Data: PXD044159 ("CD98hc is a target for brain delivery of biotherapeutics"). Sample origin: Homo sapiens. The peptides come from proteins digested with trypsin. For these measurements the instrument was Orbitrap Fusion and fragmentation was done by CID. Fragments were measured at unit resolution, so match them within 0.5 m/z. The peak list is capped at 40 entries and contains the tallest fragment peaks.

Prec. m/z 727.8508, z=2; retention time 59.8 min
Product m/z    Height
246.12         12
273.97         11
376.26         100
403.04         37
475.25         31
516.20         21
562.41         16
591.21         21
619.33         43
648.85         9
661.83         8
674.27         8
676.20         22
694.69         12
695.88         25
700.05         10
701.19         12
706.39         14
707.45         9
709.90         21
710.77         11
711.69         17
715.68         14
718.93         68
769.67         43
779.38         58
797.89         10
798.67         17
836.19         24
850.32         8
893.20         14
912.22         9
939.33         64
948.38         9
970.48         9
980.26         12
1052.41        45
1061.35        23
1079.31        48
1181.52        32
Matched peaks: 376.26 [y(1) +K(+229.16)], 475.25 [y(2) +V], 562.41 [y(3) +S], 619.33 [y(4) +G], 779.38 [y(5) +C(+57.02)], 939.33 [y(6) +C(+57.02)], 1052.41 [y(7) +L], 1181.52 [y(8) +E], 591.21 [y(8)²⁺], 273.97 [b(2) +C(+57.02)I], 403.04 [b(3) +E], 516.20 [b(4) +L], 676.20 [b(5) +C(+57.02)], 836.19 [b(6) +C(+57.02)], 893.20 [b(7) +G], 980.26 [b(8) +S], 1079.31 [b(9) +V], 1061.35 [b(9)-H2O], 246.12 [a(2)], 718.93 [p-H2O²⁺]
Putative peptide: C(+57.02)IELC(+57.02)C(+57.02)GSVK(+229.16)
Est. probability: 99%
Calculated mass: 1453.6930 Da
Mass error: -4.1 ppm
Matched intensity: 72%
Bonds covered: 8 of 9